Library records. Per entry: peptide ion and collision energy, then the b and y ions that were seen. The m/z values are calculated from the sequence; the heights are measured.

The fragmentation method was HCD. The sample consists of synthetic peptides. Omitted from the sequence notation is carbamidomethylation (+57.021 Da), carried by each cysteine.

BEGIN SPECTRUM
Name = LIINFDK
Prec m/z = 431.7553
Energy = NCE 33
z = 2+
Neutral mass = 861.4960
     Mass    height       Ion
  147.113      14.9        y1
  227.175      24.1        b2
  262.140      18.3        y2
  340.259       0.9        b3
  409.208      29.0        y3
  523.251      29.4        y4
  636.335     100.0        y5
  749.419      22.1        y6
END SPECTRUM

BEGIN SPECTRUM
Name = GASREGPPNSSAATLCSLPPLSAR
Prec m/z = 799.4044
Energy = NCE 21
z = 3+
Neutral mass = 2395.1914
     Mass    height       Ion
  175.119       1.1        y1
  320.692      17.0      y6^2
  333.188       4.3        y3
  377.235       1.3      y7^2
  500.766       5.0      y9^2
  520.741       3.5     b11^2
  543.325       4.4        y5
  556.260       5.3     b12^2
  591.779      12.8     b13^2
  640.378     100.0        y6
  642.302      16.4     b14^2
  698.844      20.0     b15^2
  753.462       9.4        y7
  778.860      17.8     b16^2
  822.376      19.5     b17^2
  840.494      20.1        y8
  866.411       2.1        b9
  878.918      45.5     b18^2
  927.444       1.8     b19^2
  953.444       1.7       b10
 1000.524      32.5        y9
 1032.513       2.2     b21^2
 1111.547       2.1     b23^2
 1113.609       6.9       y10
 1182.550       3.1       b13
 1214.656       4.5       y11
 1283.597       3.1       b14
 1285.693       1.7       y12
 1396.682       3.0       b15
 1756.828       3.0       b18
END SPECTRUM

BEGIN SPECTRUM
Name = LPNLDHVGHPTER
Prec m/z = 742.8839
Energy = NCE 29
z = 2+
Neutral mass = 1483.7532
     Mass    height       Ion
  175.119      11.9        y1
  211.144       6.1        b2
  304.162       1.7        y2
  325.187      12.7        b3
  405.209       2.0        y3
  438.271       6.1        b4
  466.738      11.8      y8^2
  502.262      40.9        y4
  524.252       4.3      y9^2
  553.298      19.1        b5
  580.794      10.3     y10^2
  637.815      29.4     y11^2
  639.321      10.4        y5
  686.342     100.0     y12^2
  690.357      14.0        b6
  696.342      53.8        y6
  789.425      17.9        b7
  795.411      22.0        y7
  846.447       5.6        b8
  932.470      32.3        y8
  983.506      16.6        b9
 1047.497      22.5        y9
 1160.581       6.8       y10
 1274.624      11.1       y11
 1310.649       4.0       b12
 1371.676       1.4       y12
END SPECTRUM